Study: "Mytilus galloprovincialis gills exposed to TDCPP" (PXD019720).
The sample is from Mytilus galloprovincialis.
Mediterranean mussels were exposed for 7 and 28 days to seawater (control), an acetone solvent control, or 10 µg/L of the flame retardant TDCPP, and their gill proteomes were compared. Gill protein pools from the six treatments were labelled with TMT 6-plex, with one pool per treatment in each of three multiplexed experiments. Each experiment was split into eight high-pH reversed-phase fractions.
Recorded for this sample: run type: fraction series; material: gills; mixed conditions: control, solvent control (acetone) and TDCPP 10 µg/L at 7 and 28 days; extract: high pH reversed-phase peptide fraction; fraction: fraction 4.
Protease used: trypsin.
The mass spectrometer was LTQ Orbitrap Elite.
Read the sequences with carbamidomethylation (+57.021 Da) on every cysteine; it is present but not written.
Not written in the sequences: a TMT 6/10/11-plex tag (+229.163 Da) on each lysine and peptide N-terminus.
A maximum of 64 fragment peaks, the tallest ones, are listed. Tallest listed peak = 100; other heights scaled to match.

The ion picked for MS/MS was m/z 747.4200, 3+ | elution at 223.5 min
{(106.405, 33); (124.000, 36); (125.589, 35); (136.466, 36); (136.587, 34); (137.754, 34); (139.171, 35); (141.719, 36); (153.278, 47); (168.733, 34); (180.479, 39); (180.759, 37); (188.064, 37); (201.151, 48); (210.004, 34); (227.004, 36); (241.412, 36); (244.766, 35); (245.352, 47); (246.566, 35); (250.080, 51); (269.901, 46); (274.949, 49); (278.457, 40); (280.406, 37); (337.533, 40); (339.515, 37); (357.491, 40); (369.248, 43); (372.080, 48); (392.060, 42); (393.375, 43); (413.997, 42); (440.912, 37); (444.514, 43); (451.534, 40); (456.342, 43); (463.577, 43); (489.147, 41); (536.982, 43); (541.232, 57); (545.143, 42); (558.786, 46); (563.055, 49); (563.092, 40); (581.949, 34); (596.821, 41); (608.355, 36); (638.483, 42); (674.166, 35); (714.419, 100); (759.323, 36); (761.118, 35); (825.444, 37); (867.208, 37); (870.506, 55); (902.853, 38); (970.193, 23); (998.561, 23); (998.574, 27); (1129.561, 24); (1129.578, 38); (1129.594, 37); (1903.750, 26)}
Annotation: 1129.59 = y_10; 456.34 = b_2; 714.42 = b_4; 870.51 = b_6; 998.57 = b_7
Sequence: LIEEVGQIENSVLNLQGR
Posterior probability: 90%
Also possible: nothing close
Calculated monoisotopic mass: 2239.2375 Da
Precursor mass error: +0.3 ppm
Intensity explained: 10%
Cleavages seen: 5 of 17
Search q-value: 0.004
Source protein: Tektin (MGAL_10B025588, A0A8B6GPN2)
Organism: Mytilus galloprovincialis
Observed mass: 2239.238 Da
Order taken from the database: L1-I2, V5-G6, E9-R18